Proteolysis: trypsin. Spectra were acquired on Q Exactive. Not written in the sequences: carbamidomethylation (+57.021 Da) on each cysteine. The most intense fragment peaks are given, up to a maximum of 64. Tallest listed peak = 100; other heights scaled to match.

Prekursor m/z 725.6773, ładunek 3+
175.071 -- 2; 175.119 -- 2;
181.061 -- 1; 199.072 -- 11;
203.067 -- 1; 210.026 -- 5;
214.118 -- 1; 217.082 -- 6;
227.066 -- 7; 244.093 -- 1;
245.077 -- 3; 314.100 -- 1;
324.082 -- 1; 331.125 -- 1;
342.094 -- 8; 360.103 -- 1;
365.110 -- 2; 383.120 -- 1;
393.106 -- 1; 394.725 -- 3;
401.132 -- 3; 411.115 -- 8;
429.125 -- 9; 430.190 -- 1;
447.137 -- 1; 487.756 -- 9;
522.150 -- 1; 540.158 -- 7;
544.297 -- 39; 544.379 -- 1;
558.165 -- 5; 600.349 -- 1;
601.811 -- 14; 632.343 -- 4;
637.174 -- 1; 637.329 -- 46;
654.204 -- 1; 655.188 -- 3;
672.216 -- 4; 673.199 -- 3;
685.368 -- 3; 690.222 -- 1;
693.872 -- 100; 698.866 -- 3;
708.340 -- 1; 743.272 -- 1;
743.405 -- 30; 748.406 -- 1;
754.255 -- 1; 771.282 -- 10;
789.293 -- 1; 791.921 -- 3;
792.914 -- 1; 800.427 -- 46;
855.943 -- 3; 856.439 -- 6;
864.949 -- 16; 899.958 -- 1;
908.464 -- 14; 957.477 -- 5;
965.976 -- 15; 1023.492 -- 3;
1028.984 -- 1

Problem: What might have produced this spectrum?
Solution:
- EDDSENVIADIGERPVSSSR | very strong

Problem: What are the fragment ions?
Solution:
693.872: y_13++
637.329: y_12++
800.427: y_15++
544.297: y_10++
743.405: y_14++
864.949: y_16++
965.976: y_18++
908.464: y_17++
601.811: y_11++
771.282: b_7-H2O
429.125: b_4-H2O
487.756: y_9++
342.094: b_3-H2O
227.066: b_2-H2O
217.082: a_2
856.439: y_16-NH3++
957.477: y_9-NH3
558.165: b_5-H2O
672.216: b_6-H2O
632.343: y_6
245.077: b_2
673.199: b_6-NH3
855.943: y_16-H2O++
791.921: y_15-NH3++
394.725: y_7++
1023.492: y_19++
175.119: y_1
175.071: int SS
789.293: b_7
331.125: int SEN
690.222: b_6
203.067: int DS
360.103: b_3
447.137: b_4
244.093: int EN
899.958: y_17-NH3++
214.118: int NV

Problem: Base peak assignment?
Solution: What appears at m/z 693.872 is y_13++, namely the last 13 residues (IADIGERPVSSSR), charge 2+.

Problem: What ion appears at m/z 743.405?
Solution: That's y_14++ at m/z 743.405, in other words the last 14 residues (VIADIGERPVSSSR), charge 2+.

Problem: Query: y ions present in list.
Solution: y1, y6, y7, y9, y10, y11, y12, y13, y14, y15, y16, y17, y18 and y19.